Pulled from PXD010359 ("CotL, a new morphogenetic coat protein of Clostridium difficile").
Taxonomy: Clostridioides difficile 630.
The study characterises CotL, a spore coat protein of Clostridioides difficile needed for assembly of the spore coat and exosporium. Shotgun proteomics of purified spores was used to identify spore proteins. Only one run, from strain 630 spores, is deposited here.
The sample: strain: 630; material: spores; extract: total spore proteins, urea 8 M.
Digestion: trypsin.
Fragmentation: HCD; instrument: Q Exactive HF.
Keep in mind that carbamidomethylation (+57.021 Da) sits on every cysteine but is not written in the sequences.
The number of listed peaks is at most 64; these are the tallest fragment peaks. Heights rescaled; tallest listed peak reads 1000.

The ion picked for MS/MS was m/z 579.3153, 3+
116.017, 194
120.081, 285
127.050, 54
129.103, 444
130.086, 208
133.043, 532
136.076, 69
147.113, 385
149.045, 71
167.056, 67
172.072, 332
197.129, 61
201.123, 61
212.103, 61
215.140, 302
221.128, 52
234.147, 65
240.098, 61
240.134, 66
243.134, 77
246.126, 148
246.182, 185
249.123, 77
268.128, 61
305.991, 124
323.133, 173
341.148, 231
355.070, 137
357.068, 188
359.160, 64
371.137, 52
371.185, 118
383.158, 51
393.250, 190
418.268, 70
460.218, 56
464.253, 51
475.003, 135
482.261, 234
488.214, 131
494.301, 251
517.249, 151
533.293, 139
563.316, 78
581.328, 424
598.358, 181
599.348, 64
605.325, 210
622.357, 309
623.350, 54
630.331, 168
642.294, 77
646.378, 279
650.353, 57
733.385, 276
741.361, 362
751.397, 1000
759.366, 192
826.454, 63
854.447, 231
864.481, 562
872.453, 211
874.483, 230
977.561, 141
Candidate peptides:
1. ELKEVCLLEQTFVK | confident, 99%
PTMs: only the fixed ones
Monoisotopic mass: 1734.9226 Da
Bonds covered: 10 of 13
Protein match: Elongation factor Ts (tsf, Q185S9)
Residues: 239-252
Taxon: Clostridioides difficile
Order taken from the database: E1-L2, K3-V5
Fragment matches:
y1: 147.113
y2: 246.182
y3: 393.250
y3++: 197.129
y4: 494.301
y5: 622.357
y6: 751.397
y7: 864.481
y8: 977.561
b2: 243.134
b5: 599.348
b6: 759.366
b7: 872.453
y1-H2O: 129.103
y1-NH3: 130.086
y5-NH3: 605.325
y6-H2O: 733.385
b4-H2O: 482.261
b5-H2O: 581.328
b6-H2O: 741.361
b6-H2O++: 371.185
b7-H2O: 854.447
a2: 215.140
TF-CO internal: 221.128
TF internal: 249.123
imm F: 120.081
imm C(cam): 133.043
Further peaks fit a co-eluting peptide: GNLDIIDALSK (2+, m/z 579.82): b2 172.072, y2 234.147, y4 418.268, y5 533.293, y6 646.378, y8 874.483